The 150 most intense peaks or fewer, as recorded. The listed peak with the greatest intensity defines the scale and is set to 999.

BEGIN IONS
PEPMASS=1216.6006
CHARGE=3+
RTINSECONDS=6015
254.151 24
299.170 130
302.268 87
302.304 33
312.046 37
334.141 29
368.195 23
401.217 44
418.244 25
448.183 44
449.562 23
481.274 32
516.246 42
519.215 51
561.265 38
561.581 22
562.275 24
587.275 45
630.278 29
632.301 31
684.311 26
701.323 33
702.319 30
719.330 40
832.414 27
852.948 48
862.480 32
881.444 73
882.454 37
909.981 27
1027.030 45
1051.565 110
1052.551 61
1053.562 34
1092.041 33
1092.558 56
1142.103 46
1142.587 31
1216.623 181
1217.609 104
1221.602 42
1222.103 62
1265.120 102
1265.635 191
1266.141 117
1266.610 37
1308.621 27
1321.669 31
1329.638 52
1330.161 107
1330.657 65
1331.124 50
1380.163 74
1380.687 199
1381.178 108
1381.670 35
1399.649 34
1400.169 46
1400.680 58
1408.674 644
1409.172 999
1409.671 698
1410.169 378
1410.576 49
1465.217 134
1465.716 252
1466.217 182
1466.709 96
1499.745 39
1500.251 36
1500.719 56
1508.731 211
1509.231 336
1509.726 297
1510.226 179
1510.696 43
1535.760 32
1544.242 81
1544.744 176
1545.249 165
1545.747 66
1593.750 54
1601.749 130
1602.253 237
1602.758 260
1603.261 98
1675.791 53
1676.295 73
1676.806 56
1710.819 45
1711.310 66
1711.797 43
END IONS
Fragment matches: 881.444 = y7; 1321.669 = y11; 852.948 = y14^2; 1092.041 = y18^2; 1221.602 = y20^2; 1265.120 = y21^2; 1329.638 = y22^2; 1380.163 = y23^2; 1408.674 = y24^2; 1465.217 = y25^2; 1508.731 = y26^2; 1544.242 = y27^2; 1601.749 = y28^2; 1710.819 = y30^2; 299.170 = b3; 561.265 = b5; 632.301 = b6; 719.330 = b7; 832.414 = b8; 1399.649 = y24-H2O^2; 1400.169 = y24-NH3^2; 1499.745 = y26-H2O^2; 1535.760 = y27-NH3^2; 701.323 = b7-H2O; 882.454 = y7 13C; 1222.103 = y20^2 13C; 1400.680 = y24-NH3^2 13C; 1409.172 = y24^2 13C; 1409.671 = y24^2 13C2; 1410.169 = y24^2 13C3; 1465.716 = y25^2 13C; 1466.217 = y25^2 13C2; 1466.709 = y25^2 13C3; 1500.251 = y26-H2O^2 13C; 1509.231 = y26^2 13C; 1509.726 = y26^2 13C2; 1510.226 = y26^2 13C3; 1544.744 = y27^2 13C; 1545.249 = y27^2 13C2; 1545.747 = y27^2 13C3; 1602.253 = y28^2 13C; 1602.758 = y28^2 13C2; 1603.261 = y28^2 13C3; 1711.310 = y30^2 13C
Leading candidate: INAFDASIGTESC[+57.0215]VMSFIVQRPITEPGFYLER
P(correct): 90%
Other contenders: none
Modified residues: carbamidomethylation on C13; Formula: C163H251N41O50S2; Theoretical neutral mass: 3646.7800 Da; Error: -0.0 ppm; Bonds covered: 15 of 31; Protein match: Ribulose bisphosphate carboxylase small subunit (rbcS, P24395); Position in protein: 82-113; Taxon: Ectocarpus siliculosus

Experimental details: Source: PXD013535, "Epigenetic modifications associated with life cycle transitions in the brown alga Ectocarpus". Organism: Ectocarpus siliculosus. Sample conditions: strain: Ec32; material: histones from isolated nuclei; extract: acid-extracted histones, SDS-PAGE gel band, protease digest. Protein cleavage by trypsin. The mass spectrometer used was Q Exactive HF-X, with HCD as the fragmentation method.